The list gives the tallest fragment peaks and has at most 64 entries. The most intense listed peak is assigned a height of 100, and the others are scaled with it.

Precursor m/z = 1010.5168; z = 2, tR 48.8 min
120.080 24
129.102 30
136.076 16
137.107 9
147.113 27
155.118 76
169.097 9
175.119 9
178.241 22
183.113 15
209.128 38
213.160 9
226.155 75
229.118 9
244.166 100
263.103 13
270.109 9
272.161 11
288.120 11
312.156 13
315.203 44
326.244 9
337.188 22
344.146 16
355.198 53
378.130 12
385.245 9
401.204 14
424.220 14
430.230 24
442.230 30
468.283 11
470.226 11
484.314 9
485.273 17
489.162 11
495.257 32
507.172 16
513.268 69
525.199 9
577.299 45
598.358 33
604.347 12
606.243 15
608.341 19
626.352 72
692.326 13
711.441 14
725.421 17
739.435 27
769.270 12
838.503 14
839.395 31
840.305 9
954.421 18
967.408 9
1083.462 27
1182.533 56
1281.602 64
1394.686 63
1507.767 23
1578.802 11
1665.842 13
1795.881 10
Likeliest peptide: (+26)-AKESAIIVVEDFDFDAPK
Assignment confidence: 0.45
What each peak is:
120.08: F immonium
129.10: y1-H2O
147.11: y1
169.10: AP internal
209.13: b2-NH3
213.16: IV internal
226.16: b2
229.12: VE internal
244.17: y2
263.10: DF internal
270.11: ESA-H2O internal
272.16: SAI internal
288.12: ESA internal
315.20: y3
326.24: IIV internal
337.19: b3-H2O
344.15: VED internal
355.20: b3
378.13: DFD internal
385.25: SAII internal
401.20: ESAI internal
424.22: b4-H2O
430.23: y4
442.23: b4
485.27: a5
495.26: b5-H2O
507.17: EDFD internal
513.27: b5
525.20: DFDF internal
577.30: y5
598.36: a6
608.34: b6-H2O
626.35: b6
692.33: y6
711.44: a7
739.44: b7
838.50: b8
839.40: y7
954.42: y8
1083.46: y9
1182.53: y10
1281.60: y11
1394.69: y12
1507.77: y13
1578.80: y14
1665.84: y15

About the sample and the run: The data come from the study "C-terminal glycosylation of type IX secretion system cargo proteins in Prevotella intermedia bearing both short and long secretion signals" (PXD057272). Organism(s): Prevotella intermedia ATCC 25611 = DSM 20706. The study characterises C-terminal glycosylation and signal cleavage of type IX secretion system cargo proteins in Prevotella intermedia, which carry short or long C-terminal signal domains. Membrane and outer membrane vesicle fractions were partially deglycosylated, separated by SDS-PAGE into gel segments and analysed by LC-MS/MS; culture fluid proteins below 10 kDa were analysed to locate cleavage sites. The sample: strain: ATCC 25611; medium: brain-heart infusion and tryptic soy broth with hemin, vitamin K and cysteine; time: 24 h growth. Enzyme: trypsin. Instrument used: Orbitrap Fusion Lumos.